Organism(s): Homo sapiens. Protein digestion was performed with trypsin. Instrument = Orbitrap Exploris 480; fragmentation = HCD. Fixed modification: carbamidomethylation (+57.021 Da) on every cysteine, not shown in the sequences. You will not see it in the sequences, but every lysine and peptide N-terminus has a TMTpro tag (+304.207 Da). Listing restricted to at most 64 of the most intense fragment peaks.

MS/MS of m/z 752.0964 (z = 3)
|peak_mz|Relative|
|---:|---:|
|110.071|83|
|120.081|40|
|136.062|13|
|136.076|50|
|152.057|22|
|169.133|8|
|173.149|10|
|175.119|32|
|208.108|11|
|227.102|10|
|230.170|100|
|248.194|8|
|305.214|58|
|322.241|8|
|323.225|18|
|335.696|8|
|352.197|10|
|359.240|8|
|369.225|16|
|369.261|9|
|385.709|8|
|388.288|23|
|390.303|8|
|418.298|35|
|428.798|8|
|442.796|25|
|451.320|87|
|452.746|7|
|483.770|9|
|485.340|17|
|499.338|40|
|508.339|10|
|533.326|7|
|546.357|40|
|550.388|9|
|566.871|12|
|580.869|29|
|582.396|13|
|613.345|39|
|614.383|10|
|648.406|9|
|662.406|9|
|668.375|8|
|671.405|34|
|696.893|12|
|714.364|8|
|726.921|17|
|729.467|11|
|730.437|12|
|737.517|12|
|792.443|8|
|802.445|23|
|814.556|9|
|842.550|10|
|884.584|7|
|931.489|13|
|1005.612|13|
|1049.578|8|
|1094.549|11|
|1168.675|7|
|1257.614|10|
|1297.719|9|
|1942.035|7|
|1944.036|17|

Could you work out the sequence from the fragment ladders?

Precursor: m/z 752.0964; charge: 3+; neutral mass: 2253.267 Da.

Start at 19.018 (water plus a proton) and follow the y series from the C-terminus:
y1 451.320: +432.302 = K(+304.21)
y2 614.383: +163.063 = Y
y3 671.405: +57.022 = G
y4 802.445: +131.040 = M
y5 931.489: +129.044 = E
y6 1094.549: +163.060 = Y
y7 1257.614: +163.065 = Y
Difference between MH+ and the last y ion: 996.66 = a gap, left open

b ions read from the N-terminal end; the starting point is a proton (1.007):
b1 737.517: +736.510 = K(+304.21) with the terminal +304.21
b2 884.584: +147.067 = F

Joining the ladders at b 884.584 and y 1257.614: 113.08 = L/I

KFLYYEMGYK, calculated mass 2253.269 Da, is the peptide that was matched. Note that the steps do not separate L from I.

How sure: 99%
Marked peaks:
- 120.081: Imm-F
- 136.076: Imm-Y
- 305.214: tag ion
- 369.261: b1(2+)
- 442.796: b2(2+)
- 451.320: y1
- 499.338: b3(2+)
- 580.869: b4(2+)
- 614.383: y2
- 662.406: b5(2+)
- 671.405: y3
- 726.921: b6(2+)
- 737.517: b1
- 792.443: b7(2+)
- 802.445: y4
- 884.584: b2
- 931.489: y5
- 1094.549: y6
- 1257.614: y7